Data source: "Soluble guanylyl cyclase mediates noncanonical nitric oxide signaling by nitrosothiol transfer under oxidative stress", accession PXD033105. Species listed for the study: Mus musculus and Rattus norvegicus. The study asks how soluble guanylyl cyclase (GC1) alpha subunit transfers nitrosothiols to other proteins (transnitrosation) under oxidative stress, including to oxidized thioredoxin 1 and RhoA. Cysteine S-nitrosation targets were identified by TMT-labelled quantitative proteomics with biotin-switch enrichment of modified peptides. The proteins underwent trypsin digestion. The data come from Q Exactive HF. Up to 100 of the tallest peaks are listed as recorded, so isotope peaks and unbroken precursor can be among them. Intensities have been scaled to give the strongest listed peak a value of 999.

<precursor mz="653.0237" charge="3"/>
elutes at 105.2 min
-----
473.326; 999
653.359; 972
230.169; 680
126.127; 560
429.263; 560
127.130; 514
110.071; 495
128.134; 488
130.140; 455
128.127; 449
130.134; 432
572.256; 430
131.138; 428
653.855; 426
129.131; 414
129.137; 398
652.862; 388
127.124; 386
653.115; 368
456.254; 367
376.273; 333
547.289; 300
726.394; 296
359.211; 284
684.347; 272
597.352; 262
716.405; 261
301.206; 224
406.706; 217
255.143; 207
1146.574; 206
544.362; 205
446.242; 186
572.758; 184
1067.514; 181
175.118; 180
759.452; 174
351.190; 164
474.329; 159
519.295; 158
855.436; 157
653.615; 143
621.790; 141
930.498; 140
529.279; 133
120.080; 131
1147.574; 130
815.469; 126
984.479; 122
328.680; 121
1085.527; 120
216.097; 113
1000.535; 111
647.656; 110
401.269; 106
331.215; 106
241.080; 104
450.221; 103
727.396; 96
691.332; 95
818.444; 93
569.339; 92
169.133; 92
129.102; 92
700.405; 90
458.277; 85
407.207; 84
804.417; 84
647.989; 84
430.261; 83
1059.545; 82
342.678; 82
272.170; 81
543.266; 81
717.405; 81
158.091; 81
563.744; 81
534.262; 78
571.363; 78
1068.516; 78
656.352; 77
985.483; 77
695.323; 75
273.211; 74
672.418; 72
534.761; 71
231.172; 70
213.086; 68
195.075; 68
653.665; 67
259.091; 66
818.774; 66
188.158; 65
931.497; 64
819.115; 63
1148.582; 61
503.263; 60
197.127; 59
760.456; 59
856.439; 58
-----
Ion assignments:
* 376.273 = y1+ +K[TMT6plex]
* 473.326 = y2+ +P
* 544.362 = y3+ +A
* 672.418 = y4+ +Q
* 759.452 = y5+ +S
* 301.206 = b1+ +[TMT6plex]-A
* 429.263 = b2+ +Q
* 597.352 = b4+ +PA
* 726.394 = b5+ +E
* 855.436 = b6+ +E
* 984.479 = b7+ +E
* 1085.527 = b8+ +T
* 1067.514 = b8-H2O+
* 273.211 = a1+
* 401.269 = a2+
* 230.169 = whole tag
* 126.127 = reporter
* 127.124 = reporter
* 127.130 = reporter
* 128.127 = reporter
* 128.134 = reporter
* 129.131 = reporter
* 129.137 = reporter
* 130.134 = reporter
* 130.140 = reporter
* 131.138 = reporter
* 231.172 = whole tag isotope
* 474.329 = y2+ isotope
* 727.396 = b5+ isotope
* 760.456 = y5+ isotope
* 856.439 = b6+ isotope
* 985.483 = b7+ isotope
* 1068.516 = b8-H2O+ isotope
Interpretation: [TMT6plex]-AQPAEEETLSQAPK[TMT6plex]
Confidence in the match: 0.99
Molecular formula: C79[13C]8H143N19[15N]2O29
Precursor error: -3.9 ppm
Matched intensity: 48%
Bonds covered: 12 of 13
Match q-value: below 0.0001
Precursor neutral mass: 1956.049 Da
Residues the ladder does not order: P3-A4